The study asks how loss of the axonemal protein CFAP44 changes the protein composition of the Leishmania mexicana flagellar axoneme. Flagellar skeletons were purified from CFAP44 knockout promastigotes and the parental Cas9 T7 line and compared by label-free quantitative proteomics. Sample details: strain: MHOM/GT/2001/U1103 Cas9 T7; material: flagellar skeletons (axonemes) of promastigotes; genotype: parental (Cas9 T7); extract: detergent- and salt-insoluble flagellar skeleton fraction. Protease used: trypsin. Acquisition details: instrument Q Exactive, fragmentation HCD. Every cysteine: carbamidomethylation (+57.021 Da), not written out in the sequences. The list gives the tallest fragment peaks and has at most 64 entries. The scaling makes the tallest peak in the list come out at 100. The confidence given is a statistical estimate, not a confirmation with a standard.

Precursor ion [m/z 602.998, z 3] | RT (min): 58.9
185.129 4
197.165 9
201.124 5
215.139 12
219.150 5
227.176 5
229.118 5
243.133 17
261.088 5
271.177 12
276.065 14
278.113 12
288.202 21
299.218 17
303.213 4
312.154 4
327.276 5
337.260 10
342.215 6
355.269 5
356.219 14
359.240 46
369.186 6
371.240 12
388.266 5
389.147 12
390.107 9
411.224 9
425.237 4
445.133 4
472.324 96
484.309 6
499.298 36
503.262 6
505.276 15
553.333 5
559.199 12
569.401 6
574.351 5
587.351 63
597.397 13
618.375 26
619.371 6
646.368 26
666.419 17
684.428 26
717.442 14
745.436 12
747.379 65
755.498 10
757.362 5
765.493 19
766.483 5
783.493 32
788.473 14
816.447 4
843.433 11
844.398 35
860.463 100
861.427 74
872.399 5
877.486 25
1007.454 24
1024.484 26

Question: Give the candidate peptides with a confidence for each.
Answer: KLLELSVYNCDLALR, firm, 99%

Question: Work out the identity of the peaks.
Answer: {"internal LA": 185.13, "internal LS": 201.12, "internal LE-CO": 215.14, "internal LL": 227.18, "internal DL": 229.12, "internal LE": 243.13, "y2-NH3": 271.18, "internal CD": 276.07, "internal YN": 278.11, "y2": 288.20, "a3": 327.28, "b3-H2O": 337.26, "y3-NH3": 342.22, "b3": 355.27, "internal LLE": 356.22, "y3": 359.24, "internal CDL": 389.15, "internal NCD": 390.11, "y4": 472.32, "b4": 484.31, "a5": 569.40, "y5": 587.35, "b5": 597.40, "b6-H2O": 666.42, "b6": 684.43, "y6": 747.38, "a7": 755.50, "b7-H2O": 765.49, "b7": 783.49, "y7-NH3": 844.40, "y7": 861.43, "y8-NH3": 1007.45, "y8": 1024.48}

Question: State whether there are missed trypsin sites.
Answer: 1 (after K1).

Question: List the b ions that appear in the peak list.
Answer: b3, b4, b5, b6 and b7.

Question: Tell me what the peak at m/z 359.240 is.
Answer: m/z 359.240 is y3: the last 3 residues (ALR), charge 1+.